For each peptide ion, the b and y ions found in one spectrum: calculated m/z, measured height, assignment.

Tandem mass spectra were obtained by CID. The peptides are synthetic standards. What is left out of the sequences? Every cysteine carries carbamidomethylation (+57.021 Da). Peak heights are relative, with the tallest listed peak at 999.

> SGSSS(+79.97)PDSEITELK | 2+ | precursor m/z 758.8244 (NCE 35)
232.093 ... 50 "b(3)"
260.197 ... 140 "y(2)"
319.125 ... 30 "b(4)"
389.239 ... 110 "y(3)"
410.227 ... 20 "y(7)++"
467.740 ... 30 "y(8)++"
486.123 ... 40 "b(5)"
490.287 ... 539 "y(4)"
516.266 ... 110 "y(9)++"
583.176 ... 30 "b(6)"
599.766 ... 40 "y(10)++"
603.371 ... 310 "y(5)"
643.282 ... 170 "y(11)++"
686.798 ... 170 "y(12)++"
698.203 ... 90 "b(7)"
715.308 ... 240 "y(13)++"
732.414 ... 280 "y(6)"
785.235 ... 30 "b(8)"
819.446 ... 210 "y(7)"
914.278 ... 20 "b(9)"
934.473 ... 60 "y(8)"
1027.362 ... 140 "b(10)"
1031.526 ... 999 "y(9)"
1128.409 ... 170 "b(11)"
1198.524 ... 160 "y(10)"
1257.452 ... 70 "b(12)"
1285.556 ... 50 "y(11)"
1370.536 ... 90 "b(13)"

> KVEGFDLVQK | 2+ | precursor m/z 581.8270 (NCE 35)
228.171 ... 70 "b(2)"
275.171 ... 120 "y(2)"
301.679 ... 50 "y(5)++"
338.669 ... 40 "b(6)++"
357.213 ... 120 "b(3)"
374.240 ... 40 "y(3)"
375.213 ... 20 "y(6)++"
395.211 ... 30 "b(7)++"
403.724 ... 40 "y(7)++"
414.235 ... 50 "b(4)"
444.745 ... 30 "b(8)++"
468.245 ... 120 "y(8)++"
487.324 ... 400 "y(4)"
508.774 ... 50 "b(9)++"
517.779 ... 120 "y(9)++"
561.303 ... 140 "b(5)"
602.351 ... 120 "y(5)"
676.330 ... 360 "b(6)"
749.419 ... 160 "y(6)"
789.414 ... 210 "b(7)"
806.441 ... 500 "y(7)"
888.483 ... 340 "b(8)"
935.483 ... 999 "y(8)"
1016.541 ... 350 "b(9)"
1034.552 ... 799 "y(9)"

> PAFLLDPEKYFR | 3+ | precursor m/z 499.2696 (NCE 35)
169.097 ... 50 "b(2)"
307.176 ... 10 "y(4)++"
316.166 ... 40 "b(3)"
420.224 ... 999 "y(6)++"
429.250 ... 40 "b(4)"
477.738 ... 30 "y(7)++"
485.251 ... 40 "y(3)"
534.280 ... 80 "y(8)++"
542.334 ... 30 "b(5)"
590.822 ... 120 "y(9)++"
613.346 ... 50 "y(4)"
657.361 ... 270 "b(6)"
664.356 ... 709 "y(10)++"
699.874 ... 240 "y(11)++"
742.388 ... 10 "y(5)"
839.441 ... 30 "y(6)"

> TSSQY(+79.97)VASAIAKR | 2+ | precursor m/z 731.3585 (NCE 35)
303.214 ... 60 "y(2)"
323.206 ... 10 "y(6)++"
358.724 ... 30 "y(7)++"
374.251 ... 370 "y(3)"
404.178 ... 80 "b(4)"
408.259 ... 20 "y(8)++"
487.335 ... 270 "y(4)"
529.773 ... 30 "y(9)++"
558.372 ... 230 "y(5)"
593.803 ... 150 "y(10)++"
637.319 ... 999 "y(11)++"
644.303 ... 20 "b(12)++"
645.404 ... 460 "y(6)"
647.207 ... 120 "b(5)"
680.835 ... 170 "y(12)++"
716.441 ... 539 "y(7)"
746.276 ... 50 "b(6)"
815.510 ... 330 "y(8)"
817.313 ... 80 "b(7)"
904.345 ... 40 "b(8)"
975.382 ... 80 "b(9)"
1058.539 ... 220 "y(9)"
1088.466 ... 110 "b(10)"
1159.503 ... 40 "b(11)"
1186.598 ... 30 "y(10)"
1273.630 ... 20 "y(11)"
1287.598 ... 30 "b(12)"

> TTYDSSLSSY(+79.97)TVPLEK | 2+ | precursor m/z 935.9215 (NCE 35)
276.155 ... 10 "y(2)"
389.239 ... 20 "y(3)"
481.193 ... 20 "b(4)"
486.292 ... 999 "y(4)"
552.255 ... 10 "y(9)++"
568.225 ... 20 "b(5)"
585.361 ... 90 "y(5)"
608.797 ... 10 "y(10)++"
652.313 ... 20 "y(11)++"
655.257 ... 30 "b(6)"
686.408 ... 70 "y(6)"
695.829 ... 10 "y(12)++"
753.342 ... 20 "y(13)++"
768.341 ... 70 "b(7)"
834.874 ... 110 "y(14)++"
855.373 ... 60 "b(8)"
885.398 ... 10 "y(15)++"
929.438 ... 20 "y(7)"
1016.470 ... 140 "y(8)"
1103.502 ... 460 "y(9)"
1185.435 ... 40 "b(10)"
1216.586 ... 90 "y(10)"
1286.482 ... 40 "b(11)"
1303.618 ... 70 "y(11)"
1385.551 ... 410 "b(12)"
1390.650 ... 70 "y(12)"
1505.677 ... 40 "y(13)"
1595.688 ... 20 "b(14)"
1724.730 ... 50 "b(15)"

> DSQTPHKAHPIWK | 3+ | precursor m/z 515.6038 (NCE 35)
147.113 ... 10 "y(1)"
167.100 ... 10 "y(2)++"
203.066 ... 100 "b(2)"
272.168 ... 70 "y(4)++"
331.125 ... 50 "b(3)"
333.192 ... 160 "y(2)"
340.698 ... 90 "y(5)++"
376.216 ... 50 "y(6)++"
397.693 ... 80 "b(7)++"
432.173 ... 300 "b(4)"
433.212 ... 130 "b(8)++"
440.264 ... 160 "y(7)++"
446.276 ... 40 "y(3)"
501.741 ... 589 "b(9)++"
508.793 ... 250 "y(8)++"
543.329 ... 699 "y(4)"
550.268 ... 50 "b(10)++"
557.319 ... 999 "y(9)++"
606.810 ... 110 "b(11)++"
607.843 ... 829 "y(10)++"
666.284 ... 70 "b(6)"
671.873 ... 529 "y(11)++"
680.388 ... 90 "y(5)"
699.849 ... 539 "b(12)++"
715.389 ... 90 "y(12)++"
751.425 ... 100 "y(6)"
794.379 ... 30 "b(7)"
865.416 ... 20 "b(8)"
879.520 ... 40 "y(7)"
1002.475 ... 20 "b(9)"

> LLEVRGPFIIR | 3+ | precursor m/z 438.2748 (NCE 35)
227.175 ... 90 "b(2)"
429.769 ... 20 "y(7)++"
479.303 ... 90 "y(8)++"
543.825 ... 999 "y(9)++"
600.367 ... 80 "y(10)++"

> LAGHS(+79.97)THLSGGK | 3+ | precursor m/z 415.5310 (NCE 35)
147.113 ... 10 "y(1)"
185.128 ... 200 "b(2)"
242.150 ... 30 "b(3)"
261.156 ... 30 "y(3)"
299.669 ... 40 "y(6)++"
324.131 ... 20 "b(6)++"
348.188 ... 180 "y(4)"
350.193 ... 190 "y(7)++"
379.209 ... 80 "b(4)"
392.661 ... 230 "b(7)++"
433.692 ... 30 "y(8)++"
449.203 ... 70 "b(8)++"
461.272 ... 220 "y(5)"
492.719 ... 60 "b(9)++"
502.221 ... 120 "y(9)++"
530.732 ... 999 "y(10)++"
546.207 ... 20 "b(5)"
549.740 ... 110 "b(11)++"
566.251 ... 539 "y(11)++"
598.331 ... 10 "y(6)"
699.378 ... 70 "y(7)"
784.314 ... 10 "b(7)"
866.377 ... 40 "y(8)"

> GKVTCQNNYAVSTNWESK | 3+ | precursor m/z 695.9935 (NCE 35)
234.145 ... 40 "y(2)"
273.639 ... 10 "b(5)++"
285.192 ... 20 "b(3)"
363.187 ... 20 "y(3)"
382.682 ... 20 "y(6)++"
386.240 ... 30 "b(4)"
426.198 ... 30 "y(7)++"
451.711 ... 20 "b(8)++"
475.733 ... 90 "y(8)++"
511.251 ... 50 "y(9)++"
533.243 ... 410 "b(9)++"
546.270 ... 80 "b(5)"
549.267 ... 90 "y(4)"
568.761 ... 340 "b(10)++"
592.783 ... 40 "y(10)++"
618.296 ... 929 "b(11)++"
649.804 ... 50 "y(11)++"
661.812 ... 270 "b(12)++"
663.310 ... 280 "y(5)"
674.329 ... 250 "b(6)"
706.826 ... 10 "y(12)++"
764.357 ... 260 "y(6)"
769.357 ... 80 "b(14)++"
770.855 ... 40 "y(13)++"
788.372 ... 40 "b(7)"
850.870 ... 60 "y(14)++"
851.389 ... 999 "y(7)"
862.396 ... 90 "b(15)++"
901.394 ... 40 "y(15)++"
902.415 ... 70 "b(8)"
926.918 ... 210 "b(16)++"
950.458 ... 579 "y(8)"
970.434 ... 90 "b(17)++"
1021.495 ... 350 "y(9)"
1065.478 ... 50 "b(9)"
1136.515 ... 130 "b(10)"
1184.558 ... 20 "y(10)"
1235.584 ... 40 "b(11)"

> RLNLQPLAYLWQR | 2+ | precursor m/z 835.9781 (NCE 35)
270.192 ... 20 "b(2)"
303.178 ... 40 "y(2)"
361.719 ... 20 "b(6)++"
384.235 ... 50 "b(3)"
418.724 ... 30 "y(6)++"
453.780 ... 90 "b(8)++"
489.257 ... 90 "y(3)"
497.319 ... 140 "b(4)"
535.311 ... 70 "b(9)++"
591.853 ... 40 "b(10)++"
602.341 ... 100 "y(4)"
625.378 ... 569 "b(5)"
684.893 ... 100 "b(11)++"
701.385 ... 330 "y(11)++"
722.431 ... 50 "b(6)"
748.922 ... 110 "b(12)++"
757.928 ... 20 "y(12)++"
765.404 ... 140 "y(5)"
906.552 ... 460 "b(8)"
949.525 ... 40 "y(7)"
1046.578 ... 999 "y(8)"
1069.615 ... 490 "b(9)"
1174.637 ... 240 "y(9)"
1182.699 ... 769 "b(10)"
1287.721 ... 150 "y(10)"
1368.779 ... 290 "b(11)"
1401.764 ... 230 "y(11)"
1496.837 ... 400 "b(12)"
1514.848 ... 300 "y(12)"

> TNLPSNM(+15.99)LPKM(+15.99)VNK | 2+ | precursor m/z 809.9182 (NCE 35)
261.156 ... 46 "y(2)"
329.182 ... 70 "b(3)"
360.224 ... 23 "y(3)"
507.260 ... 70 "y(4)"
513.267 ... 23 "b(5)"
553.788 ... 23 "y(9)++"
627.310 ... 46 "b(6)"
630.310 ... 46 "b(11)++"
635.354 ... 70 "y(5)"
645.831 ... 999 "y(11)++"
679.844 ... 70 "b(12)++"
702.373 ... 232 "y(12)++"
732.407 ... 488 "y(6)"
736.865 ... 46 "b(13)++"
759.394 ... 46 "y(13)++"
774.345 ... 116 "b(7)"
845.491 ... 93 "y(7)"
887.429 ... 116 "b(8)"
992.527 ... 46 "y(8)"
1106.570 ... 23 "y(9)"
1112.577 ... 23 "b(10)"
1193.602 ... 46 "y(10)"
1259.612 ... 23 "b(11)"
1290.654 ... 279 "y(11)"
1358.681 ... 70 "b(12)"

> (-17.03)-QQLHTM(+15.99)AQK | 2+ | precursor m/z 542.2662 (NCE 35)
240.098 ... 180 "b(2)"
275.171 ... 50 "y(2)"
346.208 ... 160 "y(3)"
353.182 ... 60 "b(3)"
366.179 ... 480 "y(6)++"
369.666 ... 60 "b(6)++"
405.184 ... 50 "b(7)++"
422.721 ... 240 "y(7)++"
486.750 ... 20 "y(8)++"
490.241 ... 669 "b(4)"
493.244 ... 320 "y(4)"
591.289 ... 240 "b(5)"
594.292 ... 999 "y(5)"
731.350 ... 390 "y(6)"
738.324 ... 250 "b(6)"
809.361 ... 240 "b(7)"
844.435 ... 50 "y(7)"
937.420 ... 460 "b(8)"